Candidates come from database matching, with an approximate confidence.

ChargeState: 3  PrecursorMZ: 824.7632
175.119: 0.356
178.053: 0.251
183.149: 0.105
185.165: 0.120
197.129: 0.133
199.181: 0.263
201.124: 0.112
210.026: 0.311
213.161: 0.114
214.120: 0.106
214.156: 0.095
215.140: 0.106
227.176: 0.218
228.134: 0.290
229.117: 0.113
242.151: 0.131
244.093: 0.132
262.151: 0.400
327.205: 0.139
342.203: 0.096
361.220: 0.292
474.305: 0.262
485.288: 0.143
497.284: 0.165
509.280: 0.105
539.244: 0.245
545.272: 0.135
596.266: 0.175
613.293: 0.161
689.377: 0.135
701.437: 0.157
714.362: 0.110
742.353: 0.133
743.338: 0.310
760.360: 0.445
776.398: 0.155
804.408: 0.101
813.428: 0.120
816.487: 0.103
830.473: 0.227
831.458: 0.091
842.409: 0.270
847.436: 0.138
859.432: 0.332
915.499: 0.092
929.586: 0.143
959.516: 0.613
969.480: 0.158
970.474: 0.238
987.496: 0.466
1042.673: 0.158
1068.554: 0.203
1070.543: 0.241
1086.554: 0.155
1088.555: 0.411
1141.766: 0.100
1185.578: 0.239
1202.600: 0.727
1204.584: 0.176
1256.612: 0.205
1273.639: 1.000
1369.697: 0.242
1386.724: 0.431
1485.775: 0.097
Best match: QLENAGFVQVIANEEENLLVSR
Assignment confidence: 0.99
Alternative assignments: nothing close
Modified residues: none
Monoisotopic mass: 2471.2656 Da
Error: +0.9 ppm
Explained intensity: 75%
Taxon: Saccharomyces cerevisiae
Measured neutral mass: 2471.268 Da
Fragment ions:
175.119  y1+
185.165  int(VI-CO)
199.181  int(LL-CO)
213.161  int(VI)
214.156  a2+
227.176  int(LL)
228.134  int(VQ)
242.151  b2+
244.093  int(EN)
262.151  y2+
327.205  int(VQV)
361.220  y3+
474.305  y4+
539.244  b5-NH3+
596.266  b6-NH3+
613.293  b6+
701.437  y6+
742.353  b7-H2O+
743.338  b7-NH3+
760.360  b7+
830.473  y7+
842.409  b8-NH3+
859.432  b8+
959.516  y8+
969.480  b9-H2O+
970.474  b9-NH3+
987.496  b9+
1068.554  b10-H2O+
1070.543  y9-H2O+
1086.554  b10+
1088.555  y9+
1185.578  y10-NH3+
1202.600  y10+
1256.612  y11-NH3+
1273.639  y11+
1369.697  y12-NH3+
1386.724  y12+
1485.775  y13+

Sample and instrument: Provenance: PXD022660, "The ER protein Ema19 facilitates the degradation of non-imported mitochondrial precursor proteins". Species listed for the study: Chlamydomonas reinhardtii and Saccharomyces cerevisiae. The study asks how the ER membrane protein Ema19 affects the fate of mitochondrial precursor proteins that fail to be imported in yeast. Sample details: material: cell lysate; medium: full medium with 2% glucose; extract: GFP-Trap co-immunoprecipitation, on-bead tryptic digest. The protease here was trypsin. The measurements were made on Q Exactive HF. Charge deconvolution was applied to those fragments whose charge was readable.